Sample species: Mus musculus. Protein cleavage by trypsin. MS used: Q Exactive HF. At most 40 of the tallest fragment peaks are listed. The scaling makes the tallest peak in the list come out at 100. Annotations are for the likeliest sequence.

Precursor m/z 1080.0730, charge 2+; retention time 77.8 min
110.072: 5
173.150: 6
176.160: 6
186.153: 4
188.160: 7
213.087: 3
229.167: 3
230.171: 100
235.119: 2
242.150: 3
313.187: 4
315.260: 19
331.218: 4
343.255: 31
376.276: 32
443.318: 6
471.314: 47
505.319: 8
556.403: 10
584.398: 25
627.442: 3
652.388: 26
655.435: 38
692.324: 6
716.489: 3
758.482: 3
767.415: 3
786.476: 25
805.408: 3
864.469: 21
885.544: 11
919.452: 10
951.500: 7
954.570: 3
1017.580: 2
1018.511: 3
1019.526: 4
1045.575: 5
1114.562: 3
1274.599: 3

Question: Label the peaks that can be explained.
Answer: y1 +K(+229.16) 376.276, y2 +E 505.319, y3 +F 652.388, y4 +D 767.415, y5 +P 864.469, y6 +S 951.500, y7 +Y 1114.562, y8 +C(+57.02) 1274.599, b1 +(+229.16)-I 343.255, b2 +Q 471.314, b3 +L 584.398, b4 +A 655.435, b5 +M 786.476, b6 +V 885.544, b7 +C(+57.02) 1045.575, a1 315.260, a2 443.318, a3 556.403, a4 627.442, a5 758.482, a7 1017.580, int. PD 213.087, int. QL 242.150, int. QLA 313.187, intact tag 230.171

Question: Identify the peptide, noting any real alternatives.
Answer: (+229.16)-IQLAMVC(+57.02)YSPDFEK(+229.16)
Confidence in the match: 0.99
Apparently also in the isolation window: (+229.16)-TSC(+57.02)NLNVVPPHVEFLRPLTDLQVK(+229.16) (3+, m/z 1078.95): b4 692.324, y4 716.489, b5 805.408, b6 919.452